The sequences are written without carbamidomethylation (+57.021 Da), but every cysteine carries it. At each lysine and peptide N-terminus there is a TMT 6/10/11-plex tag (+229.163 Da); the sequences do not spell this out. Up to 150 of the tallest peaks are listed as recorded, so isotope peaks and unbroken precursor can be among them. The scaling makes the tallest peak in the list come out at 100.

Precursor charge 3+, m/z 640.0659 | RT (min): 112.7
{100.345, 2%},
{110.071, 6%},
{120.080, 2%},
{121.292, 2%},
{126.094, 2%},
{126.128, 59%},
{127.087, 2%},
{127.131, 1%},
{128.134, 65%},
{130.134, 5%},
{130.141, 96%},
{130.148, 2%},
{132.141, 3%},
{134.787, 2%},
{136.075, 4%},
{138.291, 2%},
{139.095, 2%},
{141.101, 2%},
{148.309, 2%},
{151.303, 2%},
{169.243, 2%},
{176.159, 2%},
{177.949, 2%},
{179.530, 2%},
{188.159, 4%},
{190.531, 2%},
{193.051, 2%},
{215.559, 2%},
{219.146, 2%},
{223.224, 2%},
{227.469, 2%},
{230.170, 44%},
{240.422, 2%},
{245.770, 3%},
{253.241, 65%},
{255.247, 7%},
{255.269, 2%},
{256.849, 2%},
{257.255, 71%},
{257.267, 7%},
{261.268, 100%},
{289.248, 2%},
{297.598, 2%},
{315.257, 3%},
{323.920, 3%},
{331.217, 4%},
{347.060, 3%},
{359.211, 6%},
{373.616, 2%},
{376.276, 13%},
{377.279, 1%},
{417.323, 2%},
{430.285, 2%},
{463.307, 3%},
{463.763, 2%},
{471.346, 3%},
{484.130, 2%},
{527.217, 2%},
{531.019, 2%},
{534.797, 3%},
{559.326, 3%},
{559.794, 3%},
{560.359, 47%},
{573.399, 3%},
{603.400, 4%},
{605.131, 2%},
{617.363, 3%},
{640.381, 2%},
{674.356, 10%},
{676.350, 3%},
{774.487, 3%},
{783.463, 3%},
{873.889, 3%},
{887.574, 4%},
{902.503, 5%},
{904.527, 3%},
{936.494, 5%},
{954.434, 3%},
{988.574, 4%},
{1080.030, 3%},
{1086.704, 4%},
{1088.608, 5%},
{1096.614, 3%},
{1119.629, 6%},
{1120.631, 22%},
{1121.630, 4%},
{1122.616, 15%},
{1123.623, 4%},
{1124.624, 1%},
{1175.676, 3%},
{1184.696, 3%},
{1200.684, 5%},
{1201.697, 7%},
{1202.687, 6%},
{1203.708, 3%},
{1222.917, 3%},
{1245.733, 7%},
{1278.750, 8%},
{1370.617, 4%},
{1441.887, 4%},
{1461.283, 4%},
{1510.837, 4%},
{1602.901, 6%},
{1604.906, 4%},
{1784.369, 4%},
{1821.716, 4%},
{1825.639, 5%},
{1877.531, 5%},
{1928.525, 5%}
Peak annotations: 376.276 y1 +K | 463.307 y2 +S | 560.359 y3 +P | 774.487 y5 +TI | 887.574 y6 +L | 359.211 b1 +E | 559.326 b3 +TV | 674.356 b4 +D | 1245.733 b7 +KLT | 1441.887 y9-NH3 | 331.217 a1 | 230.170 whole tag | 126.128 tag reporter | 127.131 tag reporter | 128.134 tag reporter | 130.134 tag reporter | 130.141 tag reporter | 130.148 tag reporter | 377.279 y1 isotope
Best candidate: ETVDKLTIPSK 99%
Mods: only the fixed ones
Molecular formula: C78[13C]12H155N16[15N]3O25
Calculated monoisotopic mass: 1917.1755 Da
Mass error: +0.2 ppm
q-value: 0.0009
From protein: Isoleucine--tRNA ligase, cytoplasmic (MGAL_10B019699, A0A8B6DZ60)

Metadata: Material from Mytilus galloprovincialis was analysed. Experimental condition: run type: fraction series; material: gills; mixed conditions: control, solvent control (acetone) and TDCPP 10 µg/L at 7 and 28 days; extract: high pH reversed-phase peptide fraction; fraction: fraction 5. Enzyme: trypsin. Data acquired on LTQ Orbitrap Elite.